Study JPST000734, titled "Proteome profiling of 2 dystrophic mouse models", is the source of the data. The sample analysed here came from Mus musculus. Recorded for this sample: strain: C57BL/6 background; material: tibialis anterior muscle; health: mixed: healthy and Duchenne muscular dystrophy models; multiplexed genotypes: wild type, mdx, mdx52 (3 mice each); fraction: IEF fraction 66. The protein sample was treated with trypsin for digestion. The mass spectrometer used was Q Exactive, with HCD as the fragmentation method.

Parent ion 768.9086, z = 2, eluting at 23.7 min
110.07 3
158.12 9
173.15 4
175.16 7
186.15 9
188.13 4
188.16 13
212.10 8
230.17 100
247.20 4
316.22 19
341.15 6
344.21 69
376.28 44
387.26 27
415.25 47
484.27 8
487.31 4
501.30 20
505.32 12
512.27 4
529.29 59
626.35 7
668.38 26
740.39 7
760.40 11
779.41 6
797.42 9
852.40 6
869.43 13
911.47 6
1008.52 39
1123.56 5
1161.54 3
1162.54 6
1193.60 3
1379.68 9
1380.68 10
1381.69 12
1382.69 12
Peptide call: (+229.16)-NANPNEYEK(+229.16) - firm, 99%
PTMs: a TMT 6/10/11-plex tag on the N-terminus and a TMT 6/10/11-plex tag on K9 | Precursor error: +2.7 ppm | Bond coverage: 8 of 8 | Protein: Myosin-binding protein C, slow-type (Mybpc1, A0A571BEN1) | Organism: Mus musculus | Order not shown by the fragments: none
Annotation:
| m/z | ion |
|---|---|
| 212.10 | internal NP |
| 230.17 | whole tag |
| 316.22 | a_1 |
| 341.15 | internal PNE |
| 344.21 | b_1 |
| 376.28 | y_1 |
| 387.26 | a_2 |
| 415.25 | b_2 |
| 487.31 | y_2-H2O |
| 501.30 | a_3 |
| 505.32 | y_2 |
| 512.27 | b_3-NH3 |
| 529.29 | b_3 |
| 626.35 | b_4 |
| 668.38 | y_3 |
| 740.39 | b_5 |
| 760.40 | precursor-NH3^2+ |
| 779.41 | y_4-H2O |
| 797.42 | y_4 |
| 852.40 | b_6-NH3 |
| 869.43 | b_6 |
| 911.47 | y_5 |
| 1008.52 | y_6 |
| 1161.54 | b_8 |
| 1193.60 | y_8 |